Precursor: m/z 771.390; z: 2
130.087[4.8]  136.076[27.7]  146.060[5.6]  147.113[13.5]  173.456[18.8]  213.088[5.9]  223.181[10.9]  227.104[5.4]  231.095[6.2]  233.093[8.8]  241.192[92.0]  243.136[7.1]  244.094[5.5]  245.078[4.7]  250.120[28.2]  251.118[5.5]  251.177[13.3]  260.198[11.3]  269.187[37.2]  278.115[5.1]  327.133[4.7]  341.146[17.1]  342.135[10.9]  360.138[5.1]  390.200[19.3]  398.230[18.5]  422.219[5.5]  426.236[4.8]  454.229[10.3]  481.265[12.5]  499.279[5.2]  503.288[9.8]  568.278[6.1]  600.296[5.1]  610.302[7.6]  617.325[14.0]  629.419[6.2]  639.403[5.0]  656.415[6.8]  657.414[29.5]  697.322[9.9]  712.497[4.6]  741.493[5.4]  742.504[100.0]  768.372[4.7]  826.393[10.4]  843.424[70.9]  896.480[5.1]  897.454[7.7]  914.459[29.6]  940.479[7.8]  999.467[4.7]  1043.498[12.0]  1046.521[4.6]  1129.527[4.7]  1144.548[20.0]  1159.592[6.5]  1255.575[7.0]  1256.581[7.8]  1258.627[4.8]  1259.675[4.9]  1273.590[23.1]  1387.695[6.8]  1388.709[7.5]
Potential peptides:
  (ac)-LIETEAPENINEK - 80%
Neutral mass: 1540.765 Da
Marked peaks:
130.087[4.8][y1-NH3+]  136.076[27.7][n/a]  146.060[5.6][n/a]  147.113[13.5][y1+]  173.456[18.8][n/a]  213.088[5.9][n/a]  223.181[10.9][n/a]  227.104[5.4][int. PE]  231.095[6.2][n/a]  233.093[8.8][n/a]  241.192[92.0][a2+]  243.136[7.1][int. IE]  244.094[5.5][int. EN]  245.078[4.7][n/a]  250.120[28.2][n/a]  251.118[5.5][n/a]  251.177[13.3][b2-H2O+]  260.198[11.3][n/a]  269.187[37.2][b2+]  278.115[5.1][n/a]  327.133[4.7][n/a]  341.146[17.1][int. PEN]  342.135[10.9][n/a]  360.138[5.1][int. ETE]  390.200[19.3][y3+]  398.230[18.5][b3+]  422.219[5.5][y7++]  426.236[4.8][n/a]  454.229[10.3][int. PENI]  481.265[12.5][b4-H2O+]  499.279[5.2][b4+]  503.288[9.8][y4+]  568.278[6.1][int. PENIN]  600.296[5.1][y5-NH3+]  610.302[7.6][b5-H2O+]  617.325[14.0][y5+]  629.419[6.2][n/a]  639.403[5.0][n/a]  656.415[6.8][n/a]  657.414[29.5][n/a]  697.322[9.9][int. PENINE]  712.497[4.6][n/a]  741.493[5.4][n/a]  742.504[100.0][n/a]  768.372[4.7][n/a]  826.393[10.4][y7-NH3+]  843.424[70.9][y7+]  896.480[5.1][n/a]  897.454[7.7][n/a]  914.459[29.6][y8+]  940.479[7.8][n/a]  999.467[4.7][n/a]  1043.498[12.0][y9+]  1046.521[4.6][n/a]  1129.527[4.7][n/a]  1144.548[20.0][y10+]  1159.592[6.5][n/a]  1255.575[7.0][y11-H2O+]  1256.581[7.8][y11-NH3+]  1258.627[4.8][n/a]  1259.675[4.9][n/a]  1273.590[23.1][y11+]  1387.695[6.8][n/a]  1388.709[7.5][n/a]

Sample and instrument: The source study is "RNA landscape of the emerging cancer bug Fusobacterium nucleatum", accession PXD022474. The biological source of the sample is Fusobacterium nucleatum subsp. nucleatum ATCC 23726. Sample conditions: strain: ATCC 23726. For digestion, trypsin was used. MS2 spectra: HCD, acquired on Orbitrap Fusion.